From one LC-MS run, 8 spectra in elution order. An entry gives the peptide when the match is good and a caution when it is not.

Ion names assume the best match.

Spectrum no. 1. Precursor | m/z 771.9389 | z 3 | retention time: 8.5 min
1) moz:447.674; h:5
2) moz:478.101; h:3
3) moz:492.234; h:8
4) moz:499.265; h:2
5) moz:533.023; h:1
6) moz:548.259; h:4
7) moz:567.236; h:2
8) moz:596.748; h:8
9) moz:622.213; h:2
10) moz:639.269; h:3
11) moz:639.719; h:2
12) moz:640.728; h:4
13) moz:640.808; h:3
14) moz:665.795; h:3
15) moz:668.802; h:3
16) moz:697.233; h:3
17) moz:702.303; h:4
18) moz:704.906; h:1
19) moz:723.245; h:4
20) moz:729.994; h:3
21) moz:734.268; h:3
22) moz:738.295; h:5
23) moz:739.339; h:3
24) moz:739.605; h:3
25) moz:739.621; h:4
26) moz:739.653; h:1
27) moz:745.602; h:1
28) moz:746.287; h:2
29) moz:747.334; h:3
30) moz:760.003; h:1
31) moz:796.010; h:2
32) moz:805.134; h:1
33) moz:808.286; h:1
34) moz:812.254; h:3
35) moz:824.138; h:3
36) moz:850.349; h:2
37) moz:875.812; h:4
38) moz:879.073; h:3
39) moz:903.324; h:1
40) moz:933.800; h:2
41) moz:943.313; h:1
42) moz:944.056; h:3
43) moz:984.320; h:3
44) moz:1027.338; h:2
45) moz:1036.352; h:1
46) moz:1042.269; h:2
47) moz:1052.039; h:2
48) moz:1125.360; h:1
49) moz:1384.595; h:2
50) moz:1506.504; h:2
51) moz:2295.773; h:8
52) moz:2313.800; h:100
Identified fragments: b10 2+ = 639.719; b11 2+ = 697.233; b13 2+ = 812.254; y8-H2O = 903.324; b15 2+ = 933.800; y9 = 1036.352; y13-H2O = 1506.504; precursor = 2313.800
Best hit: RS[+79.9663]AHEEEEDDDDDDQGEDK, probability 0.60
Precursor neutral mass: 2312.795 Da

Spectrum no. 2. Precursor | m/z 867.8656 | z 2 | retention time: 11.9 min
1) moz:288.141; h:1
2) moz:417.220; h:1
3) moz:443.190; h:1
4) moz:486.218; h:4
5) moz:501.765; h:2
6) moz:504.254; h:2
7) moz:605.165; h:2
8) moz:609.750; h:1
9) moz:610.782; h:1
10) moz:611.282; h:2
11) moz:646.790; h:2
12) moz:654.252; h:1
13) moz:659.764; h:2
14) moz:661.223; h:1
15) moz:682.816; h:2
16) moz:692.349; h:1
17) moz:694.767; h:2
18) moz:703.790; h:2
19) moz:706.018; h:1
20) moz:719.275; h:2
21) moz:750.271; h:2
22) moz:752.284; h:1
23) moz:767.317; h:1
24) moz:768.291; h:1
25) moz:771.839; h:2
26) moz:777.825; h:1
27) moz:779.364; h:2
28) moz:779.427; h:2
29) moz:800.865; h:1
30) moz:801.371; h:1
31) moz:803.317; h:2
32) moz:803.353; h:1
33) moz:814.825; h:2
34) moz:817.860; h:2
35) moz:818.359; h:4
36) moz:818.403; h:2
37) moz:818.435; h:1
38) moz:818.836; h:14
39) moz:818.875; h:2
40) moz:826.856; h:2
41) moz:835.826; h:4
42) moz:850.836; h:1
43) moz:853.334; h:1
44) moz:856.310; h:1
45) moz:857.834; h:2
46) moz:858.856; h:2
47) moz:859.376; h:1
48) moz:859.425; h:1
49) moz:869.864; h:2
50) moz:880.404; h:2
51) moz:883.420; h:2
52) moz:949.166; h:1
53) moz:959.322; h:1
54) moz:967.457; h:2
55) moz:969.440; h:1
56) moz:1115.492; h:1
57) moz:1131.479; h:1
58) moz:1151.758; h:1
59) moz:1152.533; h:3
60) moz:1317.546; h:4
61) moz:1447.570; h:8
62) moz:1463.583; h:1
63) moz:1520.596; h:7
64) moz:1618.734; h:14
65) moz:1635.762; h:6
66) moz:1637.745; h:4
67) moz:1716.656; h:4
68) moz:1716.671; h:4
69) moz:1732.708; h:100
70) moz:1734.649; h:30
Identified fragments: b5-H3PO4 = 486.218; y4 = 504.254; y12-H3PO4 2+ = 610.782; y12 2+ = 659.764; y13-NH3 2+ = 694.767; b7-H2O = 750.271; y14-NH3 2+ = 752.284; b7 = 768.291; y7 = 779.364; precursor-H3PO4 2+ = 818.875; precursor-H2O 2+ = 858.856; y8 = 880.404; y9 = 967.457; y14 = 1520.596
Best hit: LTDSS[+79.9663]PSSTSTSNSQR, probability 0.80 or LTDSSPS[+79.9663]STSTSNSQR, probability 0.05
These differ only in where the modification sits.
Organism: Homo sapiens
Precursor neutral mass: 1733.717 Da

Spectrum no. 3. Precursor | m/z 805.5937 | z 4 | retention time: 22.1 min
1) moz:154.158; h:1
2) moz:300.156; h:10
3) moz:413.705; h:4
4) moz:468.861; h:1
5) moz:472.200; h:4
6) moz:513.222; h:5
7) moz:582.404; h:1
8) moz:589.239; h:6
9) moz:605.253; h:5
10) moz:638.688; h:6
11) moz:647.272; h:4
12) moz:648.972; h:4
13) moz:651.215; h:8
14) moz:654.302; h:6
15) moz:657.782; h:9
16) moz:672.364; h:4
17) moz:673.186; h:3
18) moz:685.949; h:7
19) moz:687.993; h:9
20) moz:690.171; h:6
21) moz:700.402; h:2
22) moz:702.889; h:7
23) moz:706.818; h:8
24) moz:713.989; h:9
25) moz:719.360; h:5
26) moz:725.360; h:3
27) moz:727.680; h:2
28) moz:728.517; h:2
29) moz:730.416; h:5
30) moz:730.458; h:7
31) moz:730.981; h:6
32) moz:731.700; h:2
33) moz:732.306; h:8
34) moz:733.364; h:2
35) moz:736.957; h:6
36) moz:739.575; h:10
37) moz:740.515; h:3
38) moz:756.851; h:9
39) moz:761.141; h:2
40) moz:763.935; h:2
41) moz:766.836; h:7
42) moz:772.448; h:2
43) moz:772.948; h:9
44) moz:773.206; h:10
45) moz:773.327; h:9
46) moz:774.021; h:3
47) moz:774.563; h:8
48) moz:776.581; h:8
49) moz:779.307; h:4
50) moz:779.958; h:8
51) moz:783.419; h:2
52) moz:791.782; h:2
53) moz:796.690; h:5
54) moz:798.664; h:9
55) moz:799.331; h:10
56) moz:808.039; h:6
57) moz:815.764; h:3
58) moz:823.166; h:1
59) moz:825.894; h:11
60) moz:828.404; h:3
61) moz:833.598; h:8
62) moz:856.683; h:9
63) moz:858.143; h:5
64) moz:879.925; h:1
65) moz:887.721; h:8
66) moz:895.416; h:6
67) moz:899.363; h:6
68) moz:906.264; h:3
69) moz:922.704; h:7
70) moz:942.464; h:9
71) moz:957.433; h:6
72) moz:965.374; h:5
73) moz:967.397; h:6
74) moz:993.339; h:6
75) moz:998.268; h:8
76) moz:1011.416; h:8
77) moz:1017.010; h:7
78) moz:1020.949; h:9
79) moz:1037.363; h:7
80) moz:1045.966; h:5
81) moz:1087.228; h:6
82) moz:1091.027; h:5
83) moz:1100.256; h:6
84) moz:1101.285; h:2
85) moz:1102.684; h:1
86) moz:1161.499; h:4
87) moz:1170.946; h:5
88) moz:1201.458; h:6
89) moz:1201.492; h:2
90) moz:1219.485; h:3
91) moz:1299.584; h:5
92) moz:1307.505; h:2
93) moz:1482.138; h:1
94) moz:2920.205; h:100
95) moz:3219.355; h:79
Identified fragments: b3 = 300.156; b7 = 654.302; y19 3+ = 713.989; b8 = 725.360; y21 3+ = 798.664; b10-H3PO4 = 895.416; y25 3+ = 922.704; y18-NH3 2+ = 1011.416; b20 2+ = 1037.363; b24 2+ = 1219.485; y27 = 2920.205; precursor = 3219.355
Best hit: VAEPGAEATS[+79.9663]STGEES[+79.9663]GSEHPPAVPMHNKR, probability 0.15 or VAEPGAEATS[+79.9663]STGEESGS[+79.9663]EHPPAVPMHNKR, probability 0.10 or VAEPGAEATSS[+79.9663]TGEES[+79.9663]GSEHPPAVPMHNKR, probability 0.10 or VAEPGAEATS[+79.9663]S[+79.9663]TGEESGSEHPPAVPMHNKR, probability 0.05
These differ only in where the modification sits.
Precursor neutral mass: 3218.346 Da

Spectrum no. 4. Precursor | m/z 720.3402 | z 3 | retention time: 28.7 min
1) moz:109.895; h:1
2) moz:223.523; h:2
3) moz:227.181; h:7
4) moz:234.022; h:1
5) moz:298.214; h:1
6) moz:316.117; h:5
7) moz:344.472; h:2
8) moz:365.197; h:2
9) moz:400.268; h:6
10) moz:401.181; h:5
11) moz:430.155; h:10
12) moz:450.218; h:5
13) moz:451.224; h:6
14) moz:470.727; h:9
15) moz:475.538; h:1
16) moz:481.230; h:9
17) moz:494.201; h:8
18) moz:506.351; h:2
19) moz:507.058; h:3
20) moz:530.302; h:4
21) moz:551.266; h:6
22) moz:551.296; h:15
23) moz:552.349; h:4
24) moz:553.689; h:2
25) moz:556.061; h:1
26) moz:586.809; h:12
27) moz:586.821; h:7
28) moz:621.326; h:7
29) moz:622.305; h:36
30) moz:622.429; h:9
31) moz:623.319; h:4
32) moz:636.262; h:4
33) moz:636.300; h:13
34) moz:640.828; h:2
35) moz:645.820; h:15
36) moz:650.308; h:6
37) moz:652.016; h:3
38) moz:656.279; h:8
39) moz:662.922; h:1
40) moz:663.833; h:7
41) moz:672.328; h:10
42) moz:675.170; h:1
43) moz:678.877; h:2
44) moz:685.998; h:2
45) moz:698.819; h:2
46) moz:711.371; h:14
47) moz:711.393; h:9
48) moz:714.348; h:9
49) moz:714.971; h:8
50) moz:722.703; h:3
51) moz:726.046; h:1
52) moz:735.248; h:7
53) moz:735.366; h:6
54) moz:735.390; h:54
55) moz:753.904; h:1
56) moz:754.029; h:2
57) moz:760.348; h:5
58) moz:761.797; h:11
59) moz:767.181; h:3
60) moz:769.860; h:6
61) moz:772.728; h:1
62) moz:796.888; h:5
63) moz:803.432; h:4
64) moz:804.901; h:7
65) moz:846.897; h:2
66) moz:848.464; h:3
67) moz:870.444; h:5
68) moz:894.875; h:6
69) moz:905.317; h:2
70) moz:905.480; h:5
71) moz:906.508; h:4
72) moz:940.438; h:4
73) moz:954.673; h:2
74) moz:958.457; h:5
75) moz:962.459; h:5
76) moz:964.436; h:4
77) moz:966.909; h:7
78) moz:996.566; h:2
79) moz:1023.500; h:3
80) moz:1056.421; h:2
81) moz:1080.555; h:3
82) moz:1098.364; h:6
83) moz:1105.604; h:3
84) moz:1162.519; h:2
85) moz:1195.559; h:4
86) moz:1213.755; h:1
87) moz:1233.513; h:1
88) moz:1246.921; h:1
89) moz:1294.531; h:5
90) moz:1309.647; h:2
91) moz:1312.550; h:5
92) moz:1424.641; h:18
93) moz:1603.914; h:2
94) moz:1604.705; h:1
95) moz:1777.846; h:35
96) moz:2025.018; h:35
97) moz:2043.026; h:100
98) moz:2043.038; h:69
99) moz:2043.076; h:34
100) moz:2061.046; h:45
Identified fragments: int(ILA) = 298.214; y4 = 450.218; y5 = 551.266; y12-H3PO4 2+ = 586.809; y6 = 622.305; b13 2+ = 656.279; b14-H3PO4 2+ = 663.833; precursor-H2O 3+ = 714.348; y7 = 735.390; b15-H2O 2+ = 760.348; b17-NH3 2+ = 846.897; y8 = 848.464; y9 = 905.480; b10-H3PO4 = 958.457; b10 = 1056.421; b13-NH3 = 1294.531; b14 = 1424.641
Best hit: KVTAEADSSS[+79.9663]PTGILATSESK, probability 0.80 or KVTAEADSS[+79.9663]SPTGILATSESK, probability 0.05
These differ only in where the modification sits.
Organism: Homo sapiens
Precursor neutral mass: 2157.999 Da

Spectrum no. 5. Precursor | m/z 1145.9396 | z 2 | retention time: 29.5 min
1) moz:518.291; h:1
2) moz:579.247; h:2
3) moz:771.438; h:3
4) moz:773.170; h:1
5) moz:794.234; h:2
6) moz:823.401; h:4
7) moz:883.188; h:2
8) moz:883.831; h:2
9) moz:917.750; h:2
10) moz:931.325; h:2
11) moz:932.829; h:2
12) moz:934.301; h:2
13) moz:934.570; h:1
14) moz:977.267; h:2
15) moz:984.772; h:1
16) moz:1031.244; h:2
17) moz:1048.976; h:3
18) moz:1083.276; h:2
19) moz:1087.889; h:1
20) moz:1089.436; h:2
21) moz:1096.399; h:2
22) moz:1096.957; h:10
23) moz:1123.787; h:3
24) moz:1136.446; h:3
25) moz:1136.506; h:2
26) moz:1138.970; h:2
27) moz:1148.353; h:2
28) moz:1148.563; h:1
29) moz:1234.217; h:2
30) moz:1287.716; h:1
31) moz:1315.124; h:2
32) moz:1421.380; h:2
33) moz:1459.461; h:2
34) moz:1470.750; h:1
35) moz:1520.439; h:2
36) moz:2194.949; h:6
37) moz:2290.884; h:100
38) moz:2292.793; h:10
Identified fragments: b5 = 579.247; y6 = 771.438; precursor-H3PO4 2+ = 1096.957; b11 = 1421.380; b12 = 1520.439; precursor = 2290.884
Best hit: SAYQEYDS[+79.9663]DS[+79.9663]DVPEELKR, probability 0.15 or SAYQEY[+79.9663]DSDS[+79.9663]DVPEELKR, probability 0.15 or SAYQEY[+79.9663]DS[+79.9663]DSDVPEELKR, probability 0.10 or S[+79.9663]AYQEYDSDS[+79.9663]DVPEELKR, probability 0.10
These differ only in where the modification sits.
Precursor neutral mass: 2289.865 Da

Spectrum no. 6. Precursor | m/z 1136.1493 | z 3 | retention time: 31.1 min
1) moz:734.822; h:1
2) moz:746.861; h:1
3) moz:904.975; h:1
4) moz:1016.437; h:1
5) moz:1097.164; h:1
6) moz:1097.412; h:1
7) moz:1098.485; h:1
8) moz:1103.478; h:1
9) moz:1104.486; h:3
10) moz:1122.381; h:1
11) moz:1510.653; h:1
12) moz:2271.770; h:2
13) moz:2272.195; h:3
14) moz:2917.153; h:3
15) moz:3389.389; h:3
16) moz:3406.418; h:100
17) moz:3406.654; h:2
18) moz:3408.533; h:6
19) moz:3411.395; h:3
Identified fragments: nothing assigned
Best hit: unknown
Precursor neutral mass: 3405.426 Da

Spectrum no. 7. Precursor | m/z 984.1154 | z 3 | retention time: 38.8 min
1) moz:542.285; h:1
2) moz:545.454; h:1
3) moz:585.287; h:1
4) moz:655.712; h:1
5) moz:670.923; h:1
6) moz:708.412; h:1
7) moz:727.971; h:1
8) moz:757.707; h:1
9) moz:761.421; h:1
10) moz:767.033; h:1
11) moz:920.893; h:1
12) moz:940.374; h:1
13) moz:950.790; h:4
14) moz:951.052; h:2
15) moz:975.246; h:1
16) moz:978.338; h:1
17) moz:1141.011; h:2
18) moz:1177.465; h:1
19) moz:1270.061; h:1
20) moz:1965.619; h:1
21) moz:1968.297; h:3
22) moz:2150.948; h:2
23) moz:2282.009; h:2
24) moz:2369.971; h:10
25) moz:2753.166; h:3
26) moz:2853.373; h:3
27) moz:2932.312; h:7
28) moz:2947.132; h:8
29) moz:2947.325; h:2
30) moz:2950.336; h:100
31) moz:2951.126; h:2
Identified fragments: b5 = 542.285; precursor = 2950.336
Best hit: VVDVEEQQLEESGPHDLTETS[+79.9663]YLPR, probability 0.25 or VVDVEEQQLEESGPHDLTET[+79.9663]SYLPR, probability 0.10 or VVDVEEQQLEESGPHDLT[+79.9663]ETSYLPR, probability 0.10 or VVDVEEQQLEES[+79.9663]GPHDLTETSYLPR, probability 0.05
These differ only in where the modification sits.
Precursor neutral mass: 2949.324 Da

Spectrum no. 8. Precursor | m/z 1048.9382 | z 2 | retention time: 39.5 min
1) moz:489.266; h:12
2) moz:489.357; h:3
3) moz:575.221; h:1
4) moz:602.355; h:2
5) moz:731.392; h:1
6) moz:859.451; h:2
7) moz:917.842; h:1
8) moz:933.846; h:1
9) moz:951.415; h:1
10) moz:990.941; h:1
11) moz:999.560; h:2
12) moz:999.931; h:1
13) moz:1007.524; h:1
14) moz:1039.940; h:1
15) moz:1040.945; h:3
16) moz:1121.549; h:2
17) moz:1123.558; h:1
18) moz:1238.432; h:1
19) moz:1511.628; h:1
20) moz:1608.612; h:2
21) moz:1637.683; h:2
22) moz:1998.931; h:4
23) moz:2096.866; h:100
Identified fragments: y5 = 489.266; y6 = 602.355; y7 = 731.392; y8 = 859.451; precursor-H2O 2+ = 1039.940; y10 = 1121.549; b11 = 1238.432; b14 = 1608.612; y14 = 1637.683; precursor = 2096.866
Best hit: SGSLDDS[+79.9663]FSDFQELPASSK, probability 0.50 or SGSLDDSFS[+79.9663]DFQELPASSK, probability 0.40
These differ only in where the modification sits.
Organism: Homo sapiens
Precursor neutral mass: 2095.862 Da

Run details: The analysed material came from Homo sapiens. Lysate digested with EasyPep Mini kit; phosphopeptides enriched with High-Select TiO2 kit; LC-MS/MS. Conditions of this sample: strain: HEK293T; material: cell lysate; extract: TiO2 phosphopeptide enrichment; genotype: GFP only (control). For digestion, trypsin was used.